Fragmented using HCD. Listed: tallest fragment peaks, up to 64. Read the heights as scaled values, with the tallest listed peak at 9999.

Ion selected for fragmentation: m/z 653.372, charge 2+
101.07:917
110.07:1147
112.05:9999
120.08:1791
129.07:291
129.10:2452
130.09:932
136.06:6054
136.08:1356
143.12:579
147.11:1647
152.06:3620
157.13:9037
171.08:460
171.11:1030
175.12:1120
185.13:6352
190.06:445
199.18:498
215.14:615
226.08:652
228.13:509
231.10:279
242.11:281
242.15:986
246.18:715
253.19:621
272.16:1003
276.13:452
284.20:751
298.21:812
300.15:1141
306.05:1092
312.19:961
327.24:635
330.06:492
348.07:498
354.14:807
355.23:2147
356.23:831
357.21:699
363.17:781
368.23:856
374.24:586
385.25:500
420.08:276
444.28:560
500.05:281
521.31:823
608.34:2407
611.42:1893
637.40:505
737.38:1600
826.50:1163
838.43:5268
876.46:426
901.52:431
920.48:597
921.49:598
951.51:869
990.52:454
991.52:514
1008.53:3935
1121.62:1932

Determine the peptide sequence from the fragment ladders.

Neutral mass 1304.729 Da (precursor m/z 653.372, 2+).

Take water plus a proton (19.018) as the start and read the y series from the C-terminus:
y1 147.11: +128.09 = K
y2 246.18: +99.07 = V
y3 374.24: +128.06 = Q
y4 521.31: +147.07 = F
y5 608.34: +87.03 = S
y6 737.38: +129.04 = E
y7 838.43: +101.05 = T
y8 951.51: +113.08 = L/I
y9 1008.53: +57.02 = G
y10 1121.62: +113.09 = L/I
Whole peptide (MH+) minus the last y ion: 184.12 = maybe A + L/I; order not shown

b-ion ladder, read starting at the N-terminus, from a single proton (1.007):
b2 185.13: +184.12 = maybe A + L/I; order not shown
b3 298.21: +113.08 = L/I
b4 355.23: +57.02 = G

Putting the steps together: [gap 184.12]LGLTESFQVK. This is not a full sequence. I and L are not distinguished.

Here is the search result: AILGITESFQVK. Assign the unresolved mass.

184.12: AI, 184.121 by calculation
Whole peptide: calculated 1304.734 Da, measured 1304.729.

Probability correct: 99%
Peaks accounted for: {"101.07": "imm Q", "120.08": "imm F", "129.10": "y1-H2O", "130.09": "y1-NH3", "143.12": "LG-CO internal", "147.11": "y1", "157.13": "a2", "171.11": "LG internal", "185.13": "b2", "215.14": "IT internal", "228.13": "QV internal", "231.10": "TE internal", "246.18": "y2", "272.16": "GIT internal", "276.13": "FQ internal", "284.20": "ILG internal", "298.21": "b3", "327.24": "a4", "355.23": "b4", "357.21": "y3-NH3", "363.17": "SFQ internal", "374.24": "y3", "521.31": "y4", "608.34": "y5", "737.38": "y6", "838.43": "y7", "951.51": "y8", "990.52": "y9-H2O", "991.52": "y9-NH3", "1008.53": "y9", "1121.62": "y10"}